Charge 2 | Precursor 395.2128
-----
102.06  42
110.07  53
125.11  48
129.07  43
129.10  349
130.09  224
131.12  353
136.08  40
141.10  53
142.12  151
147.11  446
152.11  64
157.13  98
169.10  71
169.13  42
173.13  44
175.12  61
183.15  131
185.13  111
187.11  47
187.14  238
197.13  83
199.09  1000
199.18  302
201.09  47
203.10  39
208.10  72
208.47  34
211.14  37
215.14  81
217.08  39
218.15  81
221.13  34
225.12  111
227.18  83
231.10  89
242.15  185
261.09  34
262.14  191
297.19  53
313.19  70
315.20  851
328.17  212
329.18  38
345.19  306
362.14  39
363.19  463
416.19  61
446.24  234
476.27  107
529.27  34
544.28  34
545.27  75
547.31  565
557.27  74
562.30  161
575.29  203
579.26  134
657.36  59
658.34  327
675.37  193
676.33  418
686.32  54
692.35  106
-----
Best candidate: LTEMPAK 0.99
Modified residues: none | Calculated mass: 788.4102 Da | Precursor mass error: +1.0 ppm | Intensity explained: 34% | Bond coverage: 6 of 6 | Protein: Kelch-like protein 31 (KLHL31, Q9H511) | Location: 348-354 | Precursor neutral mass: 788.411 Da
Peak assignments:
-----
102.06  42 <immonium E>
110.07  53 <n/a>
125.11  48 <n/a>
129.07  43 <n/a>
129.10  349 <y1-H2O>
130.09  224 <y1-NH3>
131.12  353 <n/a>
136.08  40 <n/a>
141.10  53 <n/a>
142.12  151 <n/a>
147.11  446 <y1>
152.11  64 <n/a>
157.13  98 <n/a>
169.10  71 <n/a>
169.13  42 <n/a>
173.13  44 <n/a>
175.12  61 <n/a>
183.15  131 <n/a>
185.13  111 <n/a>
187.11  47 <n/a>
187.14  238 <a2>
197.13  83 <b2-H2O>
199.09  1000 <n/a>
199.18  302 <n/a>
201.09  47 <n/a>
203.10  39 <n/a>
208.10  72 <n/a>
208.47  34 <n/a>
211.14  37 <n/a>
215.14  81 <b2>
217.08  39 <n/a>
218.15  81 <y2>
221.13  34 <n/a>
225.12  111 <n/a>
227.18  83 <n/a>
231.10  89 <n/a>
242.15  185 <n/a>
261.09  34 <n/a>
262.14  191 <n/a>
297.19  53 <y3-H2O>
313.19  70 <n/a>
315.20  851 <y3>
328.17  212 <n/a>
329.18  38 <n/a>
345.19  306 <n/a>
362.14  39 <int(TEM)>
363.19  463 <n/a>
416.19  61 <n/a>
446.24  234 <y4>
476.27  107 <n/a>
529.27  34 <n/a>
544.28  34 <n/a>
545.27  75 <n/a>
547.31  565 <n/a>
557.27  74 <y5-H2O>
562.30  161 <n/a>
575.29  203 <y5>
579.26  134 <n/a>
657.36  59 <n/a>
658.34  327 <n/a>
675.37  193 <n/a>
676.33  418 <y6>
686.32  54 <n/a>
692.35  106 <n/a>
-----

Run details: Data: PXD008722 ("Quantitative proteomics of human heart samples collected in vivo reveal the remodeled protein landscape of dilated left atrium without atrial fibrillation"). The biological material was derived from Homo sapiens. The sample: material: right atrium biopsy; clinical group: mitral valve regurgitation; fraction: 7. The protease used was trypsin. The instrument was Q Exactive, and the fragmentation method was HCD.